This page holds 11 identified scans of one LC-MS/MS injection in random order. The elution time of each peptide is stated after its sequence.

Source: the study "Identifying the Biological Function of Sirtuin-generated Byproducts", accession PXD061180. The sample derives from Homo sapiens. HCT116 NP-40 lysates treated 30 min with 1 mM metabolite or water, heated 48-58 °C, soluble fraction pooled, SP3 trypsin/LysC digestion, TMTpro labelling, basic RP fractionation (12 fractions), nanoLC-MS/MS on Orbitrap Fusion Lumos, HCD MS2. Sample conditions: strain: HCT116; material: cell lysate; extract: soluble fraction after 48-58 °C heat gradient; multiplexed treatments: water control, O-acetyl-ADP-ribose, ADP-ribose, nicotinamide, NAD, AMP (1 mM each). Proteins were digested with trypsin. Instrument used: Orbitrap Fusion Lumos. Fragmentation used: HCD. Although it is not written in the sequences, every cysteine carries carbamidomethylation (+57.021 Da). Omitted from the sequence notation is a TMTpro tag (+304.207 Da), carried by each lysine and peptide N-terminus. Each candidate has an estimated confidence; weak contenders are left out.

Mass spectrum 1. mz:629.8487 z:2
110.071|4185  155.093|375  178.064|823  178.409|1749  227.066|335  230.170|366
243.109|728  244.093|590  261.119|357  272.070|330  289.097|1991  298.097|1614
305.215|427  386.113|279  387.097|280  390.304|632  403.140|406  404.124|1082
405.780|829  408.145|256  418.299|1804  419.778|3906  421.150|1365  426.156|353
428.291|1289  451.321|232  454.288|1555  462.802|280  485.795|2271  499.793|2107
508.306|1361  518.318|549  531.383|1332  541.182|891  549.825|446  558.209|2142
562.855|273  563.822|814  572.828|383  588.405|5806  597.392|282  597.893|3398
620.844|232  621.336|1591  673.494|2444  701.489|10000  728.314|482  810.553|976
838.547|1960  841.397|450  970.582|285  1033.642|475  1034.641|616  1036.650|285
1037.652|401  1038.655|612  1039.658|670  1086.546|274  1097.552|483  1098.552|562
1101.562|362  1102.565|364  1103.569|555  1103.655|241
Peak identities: imm H 110.071; y2-18 243.109; y2-17 244.093; y2 261.119; internal-CQ 289.097; internal-HC 298.097; whole tag 305.215; a1 390.304; y3-18 403.140; y3-17 404.124; b1 418.299; b5^2+ 419.778; y3 421.150; internal-HCQ 426.156; b6^2+ 499.793; b2 531.383; y4-17 541.182; y4 558.209; b7^2+ 563.822; b3 588.405; prec-18^2+ 620.844; prec-17^2+ 621.336; a4 673.494; b4 701.489; y6 728.314; a5 810.553; b5 838.547; y7 841.397
Proposed sequence: LLGIHCQN (confidence 99%)
Recorded at 27.7 min

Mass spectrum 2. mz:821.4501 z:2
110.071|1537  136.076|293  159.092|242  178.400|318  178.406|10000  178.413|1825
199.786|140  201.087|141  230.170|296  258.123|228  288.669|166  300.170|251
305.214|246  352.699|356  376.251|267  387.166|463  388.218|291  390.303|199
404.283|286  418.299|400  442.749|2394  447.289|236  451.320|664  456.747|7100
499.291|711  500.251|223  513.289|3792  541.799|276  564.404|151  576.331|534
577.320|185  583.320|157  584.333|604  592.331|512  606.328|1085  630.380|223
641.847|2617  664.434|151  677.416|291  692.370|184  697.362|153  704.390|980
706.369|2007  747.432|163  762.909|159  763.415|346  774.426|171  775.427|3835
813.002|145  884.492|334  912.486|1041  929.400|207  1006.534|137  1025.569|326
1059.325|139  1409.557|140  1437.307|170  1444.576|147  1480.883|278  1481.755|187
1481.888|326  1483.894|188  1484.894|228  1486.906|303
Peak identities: imm H 110.071; imm W 159.092; internal-AE 201.087; internal-WA 258.123; internal-LW 300.170; whole tag 305.214; b1 376.251; internal-WAE 387.166; b2 447.289; b6^2+ 456.747; internal-LWAE 500.251; b7^2+ 513.289; b3 576.331; b8^2+ 606.328; b9^2+ 641.847; b10-18^2+ 697.362; b4 704.390; b10^2+ 706.369; a5 747.432; b11^2+ 762.909; b5 775.427; a6 884.492; b6 912.486; b7 1025.569
Proposed sequence: AAEQAHLWAELV (confidence 99%)
Recorded at 74.5 min

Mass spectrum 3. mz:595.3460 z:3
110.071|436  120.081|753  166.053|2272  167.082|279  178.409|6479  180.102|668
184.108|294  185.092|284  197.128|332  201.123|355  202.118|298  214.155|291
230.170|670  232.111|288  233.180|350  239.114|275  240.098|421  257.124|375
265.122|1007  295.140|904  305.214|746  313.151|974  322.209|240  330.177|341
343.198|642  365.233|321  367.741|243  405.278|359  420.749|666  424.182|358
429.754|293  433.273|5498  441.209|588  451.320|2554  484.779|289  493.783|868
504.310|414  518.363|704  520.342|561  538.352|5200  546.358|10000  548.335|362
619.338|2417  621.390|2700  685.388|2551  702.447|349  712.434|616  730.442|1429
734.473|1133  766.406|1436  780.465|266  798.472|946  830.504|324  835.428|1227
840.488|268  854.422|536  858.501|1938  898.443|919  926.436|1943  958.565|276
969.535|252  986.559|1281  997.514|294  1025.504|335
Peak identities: internal-PS-18 167.082; internal-PS 185.092; internal-QQ 257.124; internal-PSQ-18 295.140; whole tag 305.214; internal-PSQ 313.151; y3^2+ 343.198; a1 405.278; b1 433.273; internal-PSQQ 441.209; y1 451.320; a2 518.363; y2-18 520.342; y2 538.352; b2 546.358; y3-64 621.390; y3 685.388; a4 702.447; b4-18 712.434; b4 730.442; y4-64 734.473; y4-18 780.465; y4 798.472; a5 830.504; b5-18 840.488; b5 858.501; a6 958.565; b6-17 969.535; b6 986.559
Proposed sequence: QLPSQQLM(+15.99)SK (confidence 99%)
Recorded at 23.2 min

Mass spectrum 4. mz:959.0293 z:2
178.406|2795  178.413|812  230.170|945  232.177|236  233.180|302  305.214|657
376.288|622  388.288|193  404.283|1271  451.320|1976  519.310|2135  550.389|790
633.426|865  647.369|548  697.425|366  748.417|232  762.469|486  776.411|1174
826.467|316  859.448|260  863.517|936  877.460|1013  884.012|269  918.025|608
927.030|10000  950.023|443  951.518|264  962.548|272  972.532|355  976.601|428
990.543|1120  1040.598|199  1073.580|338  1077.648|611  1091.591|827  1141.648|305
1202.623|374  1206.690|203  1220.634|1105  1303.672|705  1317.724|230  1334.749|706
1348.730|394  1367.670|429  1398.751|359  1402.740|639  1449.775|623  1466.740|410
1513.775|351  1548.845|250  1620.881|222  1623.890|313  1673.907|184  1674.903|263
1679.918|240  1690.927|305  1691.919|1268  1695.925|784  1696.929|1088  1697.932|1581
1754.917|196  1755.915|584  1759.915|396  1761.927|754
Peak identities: whole tag 305.214; a1 376.288; b1 404.283; y1 451.320; b2 519.310; y2 550.389; y3-64 633.426; b3 647.369; y3 697.425; a4 748.417; y4-64 762.469; b4 776.411; y4 826.467; b5-18 859.448; y5-64 863.517; b5 877.460; prec-64^2+ 927.030; prec-18^2+ 950.023; a6 962.548; b6-18 972.532; y6-64 976.601; b6 990.543; y6 1040.598; b7-18 1073.580; y7-64 1077.648; b7 1091.591; y7 1141.648; b8-18 1202.623; y8-64 1206.690; b8 1220.634; b9-64 1303.672; y9-64 1334.749; b9 1367.670; y9 1398.751; b10-64 1402.740; y10-64 1449.775; b10 1466.740; y10 1513.775
Proposed sequence: VDQETLTEM(+15.99)VK (confidence 99%)
Recorded at 32.4 min

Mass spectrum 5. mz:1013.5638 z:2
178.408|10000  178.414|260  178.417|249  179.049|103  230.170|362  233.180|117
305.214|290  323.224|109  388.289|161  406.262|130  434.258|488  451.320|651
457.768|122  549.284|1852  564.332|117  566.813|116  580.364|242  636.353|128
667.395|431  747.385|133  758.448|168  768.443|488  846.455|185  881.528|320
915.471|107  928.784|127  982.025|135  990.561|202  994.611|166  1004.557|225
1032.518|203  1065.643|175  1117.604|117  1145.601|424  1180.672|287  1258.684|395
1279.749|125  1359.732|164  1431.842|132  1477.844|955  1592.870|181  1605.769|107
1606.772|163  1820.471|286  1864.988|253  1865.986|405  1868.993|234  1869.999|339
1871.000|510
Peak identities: whole tag 305.214; a1 406.262; b1 434.258; y1 451.320; b2 549.284; y2 580.364; y3 667.395; b4 747.385; y4 768.443; b5 846.455; y5 881.528; y6 994.611; prec-18^2+ 1004.557; b7 1032.518; y7 1065.643; a8 1117.604; b8 1145.601; y8 1180.672; b9 1258.684; y9 1279.749; b10 1359.732; y11 1477.844; y12 1592.870
Proposed sequence: EDPTVS(+27.99)ALLTSEK (confidence 90%)
Recorded at 61.9 min

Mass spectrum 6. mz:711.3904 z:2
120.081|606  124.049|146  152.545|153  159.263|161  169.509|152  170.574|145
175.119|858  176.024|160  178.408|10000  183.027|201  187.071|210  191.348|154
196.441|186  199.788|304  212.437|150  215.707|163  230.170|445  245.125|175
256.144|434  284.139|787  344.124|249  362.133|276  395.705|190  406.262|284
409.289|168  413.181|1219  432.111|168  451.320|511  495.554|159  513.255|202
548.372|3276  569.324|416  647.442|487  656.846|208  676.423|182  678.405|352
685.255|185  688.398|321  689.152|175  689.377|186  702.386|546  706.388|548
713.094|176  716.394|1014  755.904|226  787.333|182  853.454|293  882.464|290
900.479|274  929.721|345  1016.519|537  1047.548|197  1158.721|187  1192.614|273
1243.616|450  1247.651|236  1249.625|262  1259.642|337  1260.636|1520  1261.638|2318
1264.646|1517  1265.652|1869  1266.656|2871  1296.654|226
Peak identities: imm F 120.081; y1 175.119; y2-17 245.125; b1 406.262; b2 569.324; a3 688.398; prec-18^2+ 702.386; y6 706.388; b3 716.394; y7 853.454; b5-18 882.464; b5 900.479; y8 1016.519; b6 1047.548; b8 1247.651
Proposed sequence: TYFPSFLSR (confidence 99%)
Recorded at 67.3 min

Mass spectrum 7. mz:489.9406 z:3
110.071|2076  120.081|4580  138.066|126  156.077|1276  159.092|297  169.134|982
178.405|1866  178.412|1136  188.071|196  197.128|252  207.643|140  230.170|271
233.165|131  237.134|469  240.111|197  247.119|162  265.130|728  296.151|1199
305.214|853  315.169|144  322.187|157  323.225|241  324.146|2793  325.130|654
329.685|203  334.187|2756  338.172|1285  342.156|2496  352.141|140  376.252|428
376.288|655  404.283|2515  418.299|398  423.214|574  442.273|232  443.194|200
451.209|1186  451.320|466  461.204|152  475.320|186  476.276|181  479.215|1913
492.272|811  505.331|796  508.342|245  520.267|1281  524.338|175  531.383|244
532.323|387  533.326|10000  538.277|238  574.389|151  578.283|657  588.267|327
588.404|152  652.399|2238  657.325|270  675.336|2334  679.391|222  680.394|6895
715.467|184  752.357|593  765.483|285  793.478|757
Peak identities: imm H 110.071; imm F 120.081; y1-18 138.066; y1 156.077; imm W 159.092; internal-PV-28 169.134; internal-PV 197.128; internal-VH 237.134; y3^2+ 240.111; whole tag 305.214; y2-18 324.146; internal-PVH 334.187; y5^2+ 338.172; y2 342.156; a1 376.288; b1 404.283; internal-VHW 423.214; y3-18 461.204; y3 479.215; a2 505.331; internal-PVHW 520.267; b2 533.326; y4 578.283; a3 652.399; y5 675.336; b3 680.394; a4 765.483; b4 793.478
Proposed sequence: VEFLPVHWH (confidence 99%)
Recorded at 66.6 min

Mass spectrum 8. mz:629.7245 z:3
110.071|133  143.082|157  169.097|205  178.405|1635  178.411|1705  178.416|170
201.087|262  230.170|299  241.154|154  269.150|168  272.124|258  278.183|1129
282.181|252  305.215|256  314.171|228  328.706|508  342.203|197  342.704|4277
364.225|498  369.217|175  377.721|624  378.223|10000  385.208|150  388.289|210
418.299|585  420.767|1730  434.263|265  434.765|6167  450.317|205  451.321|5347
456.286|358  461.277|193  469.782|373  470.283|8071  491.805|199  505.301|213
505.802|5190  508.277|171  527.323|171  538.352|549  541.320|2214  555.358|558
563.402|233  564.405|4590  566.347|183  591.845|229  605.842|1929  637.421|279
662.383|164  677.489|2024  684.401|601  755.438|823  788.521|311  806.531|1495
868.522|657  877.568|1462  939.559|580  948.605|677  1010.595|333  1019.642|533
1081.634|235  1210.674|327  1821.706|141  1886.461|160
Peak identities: imm H 110.071; internal-AA 143.082; internal-EA 201.087; internal-AAE 272.124; b2^2+ 278.183; whole tag 305.215; internal-EAL 314.171; b3^2+ 342.704; b4-18^2+ 369.217; b4^2+ 378.223; internal-EALA 385.208; b1 418.299; b5^2+ 434.765; y1 451.321; b6-18^2+ 461.277; b6^2+ 470.283; b7^2+ 505.802; b8^2+ 541.320; b2 555.358; y2 564.405; b9^2+ 605.842; b10^2+ 662.383; y3 677.489; b3 684.401; b4 755.438; y4-18 788.521; y4 806.531; b5 868.522; y5 877.568; b6 939.559; y6 948.605; b7 1010.595; y7 1019.642; b8 1081.634; b9 1210.674
Proposed sequence: LHEALAAAELLK (confidence 99%)
Recorded at 76.5 min

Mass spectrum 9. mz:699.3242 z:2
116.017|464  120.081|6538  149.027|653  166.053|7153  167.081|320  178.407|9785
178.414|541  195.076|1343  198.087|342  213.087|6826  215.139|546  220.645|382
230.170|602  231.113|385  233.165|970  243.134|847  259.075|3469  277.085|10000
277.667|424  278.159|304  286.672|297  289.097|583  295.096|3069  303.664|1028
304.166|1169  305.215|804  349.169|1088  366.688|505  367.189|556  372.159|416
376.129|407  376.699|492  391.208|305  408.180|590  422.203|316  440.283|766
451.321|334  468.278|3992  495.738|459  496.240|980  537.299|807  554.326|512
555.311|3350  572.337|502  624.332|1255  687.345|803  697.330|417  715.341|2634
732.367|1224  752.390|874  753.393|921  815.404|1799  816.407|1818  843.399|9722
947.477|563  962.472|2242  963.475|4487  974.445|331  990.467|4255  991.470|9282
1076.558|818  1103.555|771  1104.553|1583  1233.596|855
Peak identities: imm F 120.081; y1 166.053; internal-IE-28 215.139; internal-IE 243.134; y2-18 277.085; internal-CQ 289.097; y2 295.096; whole tag 305.215; internal-SCQ 376.129; y3 408.180; a1 440.283; b1 468.278; b2-18 537.299; b2 555.311; a3 687.345; b3-18 697.330; b3 715.341; a4 815.404; a4 isotope 816.407; b4 843.399; a5 962.472; b5 990.467; b6 1103.555
Proposed sequence: YSCQFIEM(+15.99) (confidence 99%)
Recorded at 31.2 min

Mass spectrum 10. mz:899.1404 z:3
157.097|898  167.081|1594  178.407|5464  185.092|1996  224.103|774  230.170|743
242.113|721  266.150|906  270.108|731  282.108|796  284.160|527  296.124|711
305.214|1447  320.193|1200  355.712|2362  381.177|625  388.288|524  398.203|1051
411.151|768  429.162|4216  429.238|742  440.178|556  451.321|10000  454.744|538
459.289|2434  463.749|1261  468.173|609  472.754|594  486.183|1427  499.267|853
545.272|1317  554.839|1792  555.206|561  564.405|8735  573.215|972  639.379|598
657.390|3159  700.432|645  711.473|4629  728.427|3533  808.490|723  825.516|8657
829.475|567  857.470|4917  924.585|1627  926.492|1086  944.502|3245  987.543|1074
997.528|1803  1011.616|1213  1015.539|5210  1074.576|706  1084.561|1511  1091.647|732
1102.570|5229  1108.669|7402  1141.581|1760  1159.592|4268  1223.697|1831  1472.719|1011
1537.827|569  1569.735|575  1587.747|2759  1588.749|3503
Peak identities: internal-PS-28 157.097; internal-PS-18 167.081; internal-PS 185.092; internal-SGP-18 224.103; internal-SGP 242.113; internal-PSV-18 266.150; internal-PSV 284.160; whole tag 305.214; internal-PSVN 398.203; internal-PSED 429.162; y1 451.321; b2 459.289; internal-PSVNF 545.272; y7^2+ 554.839; y2 564.405; b4-18 639.379; b4 657.390; a5 700.432; y3 711.473; b5 728.427; y4-17 808.490; y4 825.516; a6 829.475; b6 857.470; y5 924.585; b7-18 926.492; b7 944.502; a8 987.543; b8-18 997.528; y6 1011.616; b8 1015.539; a9 1074.576; b9-18 1084.561; y7-17 1091.647; b9 1102.570; y7 1108.669; b10-18 1141.581; b10 1159.592; y8 1223.697; b13 1472.719; b14-18 1569.735; b14 1587.747; b14 isotope 1588.749
Proposed sequence: PGPTAESASGPSEDPSVNFLK (confidence 99%)
Recorded at 50.8 min

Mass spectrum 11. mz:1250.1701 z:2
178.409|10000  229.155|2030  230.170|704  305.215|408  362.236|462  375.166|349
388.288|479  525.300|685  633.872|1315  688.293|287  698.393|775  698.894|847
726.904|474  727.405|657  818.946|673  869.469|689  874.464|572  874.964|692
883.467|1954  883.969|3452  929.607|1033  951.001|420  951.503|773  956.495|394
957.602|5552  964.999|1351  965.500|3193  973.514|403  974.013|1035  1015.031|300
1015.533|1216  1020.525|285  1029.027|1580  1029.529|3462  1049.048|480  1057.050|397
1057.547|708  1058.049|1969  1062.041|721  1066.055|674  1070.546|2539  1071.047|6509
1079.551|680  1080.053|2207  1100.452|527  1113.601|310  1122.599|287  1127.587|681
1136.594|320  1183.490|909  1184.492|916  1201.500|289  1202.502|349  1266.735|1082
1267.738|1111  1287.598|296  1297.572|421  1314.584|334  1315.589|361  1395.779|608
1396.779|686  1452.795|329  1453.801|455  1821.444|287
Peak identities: y2 229.155; whole tag 305.215; b1 362.236; b2 525.300; b8^2+ 726.904; b8^2+ isotope 727.405; b10^2+ 818.946; b11-18^2+ 874.464; b11-18^2+ isotope 874.964; b11^2+ 883.467; b11^2+ isotope 883.969; a3 929.607; b3 957.602; b12^2+ 964.999; b13^2+ 1029.027; y9-18 1029.529; b14-18^2+ 1070.546; b14-17^2+ 1071.047; b14^2+ 1079.551; b15-17^2+ 1127.587; b6 1266.735; b6 isotope 1267.738; b7 1395.779; b7 isotope 1396.779; b8 1452.795; b8 isotope 1453.801
Proposed sequence: GYKPPDEGPSEYQTIPL (confidence 99%)
Recorded at 55.8 min